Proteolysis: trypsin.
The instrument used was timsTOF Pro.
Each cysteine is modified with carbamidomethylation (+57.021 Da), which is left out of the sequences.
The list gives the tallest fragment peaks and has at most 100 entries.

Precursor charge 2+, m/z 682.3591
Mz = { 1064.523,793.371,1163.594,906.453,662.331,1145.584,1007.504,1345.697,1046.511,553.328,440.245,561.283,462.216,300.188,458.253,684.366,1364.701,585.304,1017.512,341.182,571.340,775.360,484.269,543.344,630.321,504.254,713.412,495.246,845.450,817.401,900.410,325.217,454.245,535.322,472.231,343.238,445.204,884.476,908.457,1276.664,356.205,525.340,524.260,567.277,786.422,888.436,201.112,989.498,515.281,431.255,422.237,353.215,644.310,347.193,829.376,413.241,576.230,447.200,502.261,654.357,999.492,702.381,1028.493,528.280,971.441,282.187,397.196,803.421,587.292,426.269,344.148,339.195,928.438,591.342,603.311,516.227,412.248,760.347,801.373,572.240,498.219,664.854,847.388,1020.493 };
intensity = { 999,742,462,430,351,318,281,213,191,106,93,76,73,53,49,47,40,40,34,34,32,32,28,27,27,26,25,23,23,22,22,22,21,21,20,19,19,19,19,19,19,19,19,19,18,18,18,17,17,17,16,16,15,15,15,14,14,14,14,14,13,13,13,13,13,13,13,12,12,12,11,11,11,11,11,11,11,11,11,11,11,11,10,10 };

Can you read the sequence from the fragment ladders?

Precursor neutral mass is 1362.704 Da (m/z 682.3591, charge state 2+).

The y ladder begins at 19.018 (water plus a proton) and is read from the C-terminus:
y? 347.193: +328.175 = an unresolved gap
y? 462.216: +115.023 = D
y? 561.283: +99.067 = V
y? 662.331: +101.048 = T
y? 793.371: +131.040 = M
y? 906.453: +113.082 = L/I
y? 1007.504: +101.051 = T
y? 1064.523: +57.019 = G
y? 1163.594: +99.071 = V
y? 1276.664: +113.070 = L/I
From the last y ion to the intact peptide (MH+): 87.05 = S

Starting from a proton (1.007), the b series reads from the N-terminus:
b? 300.188: +299.181 = possibly L/I + W (order not shown)
b? 458.253: +158.065 = possibly A + S, or G + T (order not shown)
b? 571.340: +113.087 = L/I
b? 702.381: +131.041 = M
b? 803.421: +101.040 = T
b? 1017.512: +214.091 = possibly D + V (order not shown)
The whole peptide (MH+ - H2O) lies 328.19 above the last b ion, matching an unresolved gap

So far the sequence reads SLVGTLMTVD[328.175 Da], with masses in place of the unread parts. L = Leu or Ile.

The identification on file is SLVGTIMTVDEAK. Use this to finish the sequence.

EAK weighs 328.175, for the gap of 328.175.
Its calculated mass is 1362.706 Da, and the precursor gives 1362.704.

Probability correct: 99%
Assignments:
ion	m/z
b(3)	300.188
b(4)-H2O	339.195
y(3)	347.193
y(7) 2+	397.196
b(5)-H2O	440.245
b(5)	458.253
y(4)	462.216
y(9)-H2O 2+	495.246
y(9) 2+	504.254
y(10)-NH3 2+	524.260
a(6)	543.344
b(6)-H2O	553.328
y(5)	561.283
b(6)	571.340
y(12)-NH3 2+	630.321
y(6)-H2O	644.310
y(6)	662.331
b(7)-H2O	684.366
b(7)	702.381
y(7)-H2O	775.360
y(7)	793.371
b(8)	803.421
b(9)-H2O	884.476
y(8)-H2O	888.436
y(8)	906.453
y(9)-H2O	989.498
y(9)	1007.504
b(10)	1017.512
y(10)-H2O	1046.511
y(10)	1064.523
y(11)-H2O	1145.584
y(11)	1163.594
y(12)	1276.664